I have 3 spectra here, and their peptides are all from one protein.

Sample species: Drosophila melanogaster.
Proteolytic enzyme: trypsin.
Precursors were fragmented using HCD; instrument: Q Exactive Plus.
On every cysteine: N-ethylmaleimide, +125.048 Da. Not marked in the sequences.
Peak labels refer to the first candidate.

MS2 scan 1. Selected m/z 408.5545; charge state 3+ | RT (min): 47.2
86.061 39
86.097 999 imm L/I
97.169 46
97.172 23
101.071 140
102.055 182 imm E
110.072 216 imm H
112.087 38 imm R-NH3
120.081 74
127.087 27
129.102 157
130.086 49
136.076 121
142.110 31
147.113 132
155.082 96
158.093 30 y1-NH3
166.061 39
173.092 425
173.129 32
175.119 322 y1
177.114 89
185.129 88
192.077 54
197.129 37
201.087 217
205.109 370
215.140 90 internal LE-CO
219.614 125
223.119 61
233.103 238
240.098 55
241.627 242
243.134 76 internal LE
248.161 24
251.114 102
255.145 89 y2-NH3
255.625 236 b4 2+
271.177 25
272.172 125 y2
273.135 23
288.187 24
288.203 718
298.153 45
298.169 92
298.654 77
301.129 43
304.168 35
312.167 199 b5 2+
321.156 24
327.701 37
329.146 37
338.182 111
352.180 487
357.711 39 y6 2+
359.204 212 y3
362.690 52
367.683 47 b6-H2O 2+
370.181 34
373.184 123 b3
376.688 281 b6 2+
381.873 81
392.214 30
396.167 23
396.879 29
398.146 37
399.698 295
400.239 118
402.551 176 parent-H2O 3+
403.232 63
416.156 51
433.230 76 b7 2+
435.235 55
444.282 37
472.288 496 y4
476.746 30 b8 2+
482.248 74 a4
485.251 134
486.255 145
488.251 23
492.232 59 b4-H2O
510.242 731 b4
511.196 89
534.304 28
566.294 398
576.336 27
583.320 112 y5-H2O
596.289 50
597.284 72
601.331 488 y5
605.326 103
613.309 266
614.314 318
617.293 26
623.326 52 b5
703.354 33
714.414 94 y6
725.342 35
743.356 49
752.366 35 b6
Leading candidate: TRDHLELSPR - very high, 99%

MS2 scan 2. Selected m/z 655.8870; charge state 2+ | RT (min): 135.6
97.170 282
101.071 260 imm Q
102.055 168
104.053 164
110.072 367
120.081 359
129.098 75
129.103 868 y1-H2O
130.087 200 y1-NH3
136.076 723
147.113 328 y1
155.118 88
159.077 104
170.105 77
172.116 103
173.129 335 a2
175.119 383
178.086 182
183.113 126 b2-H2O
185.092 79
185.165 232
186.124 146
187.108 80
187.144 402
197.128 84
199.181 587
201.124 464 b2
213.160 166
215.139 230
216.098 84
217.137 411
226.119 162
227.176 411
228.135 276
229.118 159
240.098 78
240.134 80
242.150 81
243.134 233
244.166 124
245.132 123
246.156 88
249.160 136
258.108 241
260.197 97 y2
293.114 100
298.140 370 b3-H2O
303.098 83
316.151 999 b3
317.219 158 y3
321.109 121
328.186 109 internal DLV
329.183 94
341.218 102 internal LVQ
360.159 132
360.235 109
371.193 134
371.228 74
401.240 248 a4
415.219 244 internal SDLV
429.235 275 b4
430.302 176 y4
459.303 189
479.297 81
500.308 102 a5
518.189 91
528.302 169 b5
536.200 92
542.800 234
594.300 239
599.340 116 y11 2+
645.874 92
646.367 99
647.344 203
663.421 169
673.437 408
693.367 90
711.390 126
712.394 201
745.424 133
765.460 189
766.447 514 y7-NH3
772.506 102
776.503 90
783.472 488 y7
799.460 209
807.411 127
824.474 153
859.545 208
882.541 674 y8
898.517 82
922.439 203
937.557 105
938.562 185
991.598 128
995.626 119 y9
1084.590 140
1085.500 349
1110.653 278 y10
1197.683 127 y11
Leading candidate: LSDLVQPQLGIK - very high, 99%
Probable co-eluting peptide: MIDIKDGETVSVTLVGKR (3+), giving y1 175.119, b2 245.132, b3 360.159, y3 360.235, y4 459.303, y6 673.437, y7 772.506

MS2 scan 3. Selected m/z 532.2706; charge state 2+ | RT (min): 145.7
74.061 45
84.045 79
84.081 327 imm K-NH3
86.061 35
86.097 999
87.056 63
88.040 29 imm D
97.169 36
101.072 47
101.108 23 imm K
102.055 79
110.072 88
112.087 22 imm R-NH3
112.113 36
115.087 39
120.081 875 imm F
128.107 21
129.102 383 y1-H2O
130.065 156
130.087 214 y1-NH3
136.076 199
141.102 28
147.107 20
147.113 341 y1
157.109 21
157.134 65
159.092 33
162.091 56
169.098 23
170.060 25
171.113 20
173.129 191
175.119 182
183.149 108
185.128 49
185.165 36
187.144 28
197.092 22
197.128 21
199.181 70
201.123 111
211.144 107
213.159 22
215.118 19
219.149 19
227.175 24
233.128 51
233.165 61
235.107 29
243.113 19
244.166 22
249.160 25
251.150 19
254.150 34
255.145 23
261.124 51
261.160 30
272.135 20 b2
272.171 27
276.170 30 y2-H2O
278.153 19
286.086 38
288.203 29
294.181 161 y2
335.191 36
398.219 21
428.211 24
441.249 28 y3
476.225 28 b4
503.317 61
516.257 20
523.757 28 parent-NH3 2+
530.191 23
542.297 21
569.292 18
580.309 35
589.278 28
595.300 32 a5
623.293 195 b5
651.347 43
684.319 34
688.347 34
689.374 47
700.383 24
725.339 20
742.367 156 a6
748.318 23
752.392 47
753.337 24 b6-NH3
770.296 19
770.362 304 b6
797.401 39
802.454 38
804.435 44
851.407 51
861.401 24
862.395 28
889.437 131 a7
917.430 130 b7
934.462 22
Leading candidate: RDFGFFFK - very high, 99%

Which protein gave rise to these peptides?
Dystroglycan 1 (Dg, A0A0C4DHF6).

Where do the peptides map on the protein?
LSDLVQPQLGIK (844-855), TRDHLELSPR (924-933), RDFGFFFK (985-992).

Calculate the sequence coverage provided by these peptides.
2% of the protein: 30 of 1262 residues.